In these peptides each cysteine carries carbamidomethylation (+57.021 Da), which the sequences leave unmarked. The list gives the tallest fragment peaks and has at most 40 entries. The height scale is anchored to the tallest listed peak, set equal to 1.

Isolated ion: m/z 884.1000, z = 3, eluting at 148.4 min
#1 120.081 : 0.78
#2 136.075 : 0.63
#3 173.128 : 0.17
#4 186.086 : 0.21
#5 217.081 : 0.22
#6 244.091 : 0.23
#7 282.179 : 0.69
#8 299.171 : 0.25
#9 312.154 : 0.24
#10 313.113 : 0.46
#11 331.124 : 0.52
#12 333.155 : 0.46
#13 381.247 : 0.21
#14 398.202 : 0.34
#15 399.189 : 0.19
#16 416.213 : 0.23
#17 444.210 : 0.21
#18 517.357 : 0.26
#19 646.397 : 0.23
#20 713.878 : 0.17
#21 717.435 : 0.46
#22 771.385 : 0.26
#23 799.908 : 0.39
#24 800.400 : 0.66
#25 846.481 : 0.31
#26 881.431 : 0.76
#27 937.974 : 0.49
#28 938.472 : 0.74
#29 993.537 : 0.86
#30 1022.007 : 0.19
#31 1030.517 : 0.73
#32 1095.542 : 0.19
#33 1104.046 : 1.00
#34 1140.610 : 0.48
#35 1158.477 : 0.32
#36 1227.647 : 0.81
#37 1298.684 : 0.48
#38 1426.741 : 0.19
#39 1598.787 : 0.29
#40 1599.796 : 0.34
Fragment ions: 282.179 -> y2 +PR(+10.01) | 381.247 -> y3 +V | 517.357 -> y4 +K(+8.01) | 646.397 -> y5 +E | 717.435 -> y6 +A | 846.481 -> y7 +E | 993.537 -> y8 +F | 1140.610 -> y9 +F | 1227.647 -> y10 +S | 1298.684 -> y11 +A | 1426.741 -> y12 +Q | 713.878 -> y12^2+ | 771.385 -> y13^2+ +D | 1598.787 -> y14 +G | 799.908 -> y14^2+ | 881.431 -> y15^2+ +Y | 937.974 -> y16^2+ +L | 1030.517 -> y18^2+ +GQ | 1104.046 -> y19^2+ +F | 244.091 -> b3 +GGE | 331.124 -> b4 +S | 444.210 -> b5 +I | 1022.007 -> y18-NH3^2+ | 1095.542 -> y19-NH3^2+ | 313.113 -> b4-H2O | 416.213 -> a5 | 186.086 -> internal-GQ | 217.081 -> internal-ES | 299.171 -> internal-GQL | 333.155 -> internal-FGQ | 120.081 -> immonium F | 136.075 -> immonium Y | 938.472 -> y16^2+ 13C | 1599.796 -> y14 13C
Match: GGESIFGQLYGDQASFFEAEK(+8.01)VPR(+10.01) - 0.99
Mods: a heavy SILAC label on K21 and a heavy SILAC label on R24
Calculated monoisotopic mass: 2649.2830 Da
Organism: Homo sapiens

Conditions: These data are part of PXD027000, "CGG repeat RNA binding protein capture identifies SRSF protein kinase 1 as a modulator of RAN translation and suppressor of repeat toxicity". Organism(s): Homo sapiens. Sample details: strain: HEK293T; material: cells; extract: FLAG pull-down of PP7-tagged RNA. Peptides were produced with trypsin as the protease. Acquisition details: instrument Orbitrap Fusion, fragmentation HCD.